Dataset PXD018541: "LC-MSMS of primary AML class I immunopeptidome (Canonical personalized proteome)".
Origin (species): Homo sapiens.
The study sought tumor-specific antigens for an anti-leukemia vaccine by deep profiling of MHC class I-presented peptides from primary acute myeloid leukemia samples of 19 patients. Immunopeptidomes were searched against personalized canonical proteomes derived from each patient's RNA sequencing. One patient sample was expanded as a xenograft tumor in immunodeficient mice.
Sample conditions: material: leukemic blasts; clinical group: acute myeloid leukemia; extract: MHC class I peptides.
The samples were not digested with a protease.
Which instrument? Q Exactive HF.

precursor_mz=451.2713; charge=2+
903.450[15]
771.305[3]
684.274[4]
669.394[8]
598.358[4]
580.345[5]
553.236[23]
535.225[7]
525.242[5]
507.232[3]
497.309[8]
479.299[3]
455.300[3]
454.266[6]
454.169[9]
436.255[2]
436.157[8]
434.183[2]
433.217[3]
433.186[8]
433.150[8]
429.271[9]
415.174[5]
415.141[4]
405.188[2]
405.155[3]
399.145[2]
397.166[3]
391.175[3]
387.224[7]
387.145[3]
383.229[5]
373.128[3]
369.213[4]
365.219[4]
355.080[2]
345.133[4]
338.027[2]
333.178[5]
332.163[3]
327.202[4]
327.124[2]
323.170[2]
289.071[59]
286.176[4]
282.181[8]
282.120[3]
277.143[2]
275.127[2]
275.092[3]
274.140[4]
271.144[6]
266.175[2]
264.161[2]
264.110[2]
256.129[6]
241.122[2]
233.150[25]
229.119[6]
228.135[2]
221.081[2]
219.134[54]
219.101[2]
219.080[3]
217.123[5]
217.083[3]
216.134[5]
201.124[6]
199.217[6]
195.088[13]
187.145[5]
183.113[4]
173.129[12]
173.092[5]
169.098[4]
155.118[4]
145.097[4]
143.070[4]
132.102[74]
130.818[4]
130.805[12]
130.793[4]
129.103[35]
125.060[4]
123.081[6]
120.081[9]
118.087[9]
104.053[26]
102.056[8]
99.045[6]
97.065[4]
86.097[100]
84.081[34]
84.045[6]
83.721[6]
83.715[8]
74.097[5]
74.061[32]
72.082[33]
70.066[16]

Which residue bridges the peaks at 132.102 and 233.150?
With a residue mass of 101.048, threonine (T) matches the gap of 101.048.

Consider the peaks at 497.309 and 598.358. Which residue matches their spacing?
The step is 101.049; threonine (T) has residue mass 101.048 and matches it.

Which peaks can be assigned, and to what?
mz,ion
132.102,y1 +L
233.150,y2 +T
216.134,b2 +KS
497.309,b5 +PAI
598.358,b6 +T
669.394,b7 +A
286.176,y3-H2O
387.224,y4-H2O
479.299,b5-H2O
580.345,b6-H2O
256.129,SPA internal
274.140,TAT internal
282.181,PAI internal
369.213,SPAI internal
383.229,PAIT internal
454.266,PAITA internal
70.066,Imm-P
74.061,Imm-T
84.081,Imm-K-NH3
86.097,Imm-L/I

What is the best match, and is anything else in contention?
KSPAITATL (near certain)

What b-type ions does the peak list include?
b2, b5, b6 and b7.

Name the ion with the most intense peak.
m/z 86.097 is Imm-L/I: the immonium ion of leucine or isoleucine.

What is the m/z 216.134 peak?
The peak at m/z 216.134 is b2: the first 2 residues (KS), charge 1+.

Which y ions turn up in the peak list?
y1 and y2.